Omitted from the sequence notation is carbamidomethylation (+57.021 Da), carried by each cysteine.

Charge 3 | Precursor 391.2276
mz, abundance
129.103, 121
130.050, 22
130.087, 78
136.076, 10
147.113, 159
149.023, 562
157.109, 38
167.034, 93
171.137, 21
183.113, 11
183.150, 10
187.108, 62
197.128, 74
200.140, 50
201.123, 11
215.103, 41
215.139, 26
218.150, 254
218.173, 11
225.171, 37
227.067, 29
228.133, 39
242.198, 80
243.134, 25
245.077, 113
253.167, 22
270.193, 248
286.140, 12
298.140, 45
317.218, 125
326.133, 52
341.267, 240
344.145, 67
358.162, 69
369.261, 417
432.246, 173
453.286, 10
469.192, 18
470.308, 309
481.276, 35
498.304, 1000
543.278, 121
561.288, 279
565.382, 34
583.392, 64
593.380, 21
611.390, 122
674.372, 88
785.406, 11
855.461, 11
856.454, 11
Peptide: RLVELEDVAK (about even) / RLVEIEDVAK (about even)
The I/L forms fit the peaks equally well.
Neutral mass: 1170.661 Da
Interpreted peaks (best match):
y1	147.113
y2	218.150
y3	317.218
y4	432.246
y5	561.288
y6	674.372
b2	270.193
b3	369.261
b4	498.304
b5	611.390
b7	855.461
y1-H2O	129.103
y1-NH3	130.087
y2-H2O	200.140
y2-NH3	201.123
y5-H2O	543.278
y7-H2O	785.406
b2-NH3	253.167
b4-NH3	481.276
b5-H2O	593.380
a2	242.198
a3	341.267
a4	470.308
a5	583.392
int(DV-CO)	187.108
int(DV)	215.103
int(EL-CO)	215.139
int(ED-H2O)	227.067
int(EL)	243.134
int(ED)	245.077
int(DVA)	286.140
int(EDV-H2O)	326.133
int(EDV)	344.145
int(LED)	358.162

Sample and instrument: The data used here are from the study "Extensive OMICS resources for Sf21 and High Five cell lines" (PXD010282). Species listed for the study: Spodoptera frugiperda and Trichoplusia ni. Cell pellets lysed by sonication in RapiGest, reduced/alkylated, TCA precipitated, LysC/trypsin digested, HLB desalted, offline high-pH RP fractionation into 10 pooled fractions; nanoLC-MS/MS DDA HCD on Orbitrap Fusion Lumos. Proteins were subjected to digestion with trypsin. Fragment peaks have been charge-reduced to 1+ wherever their charge could be determined.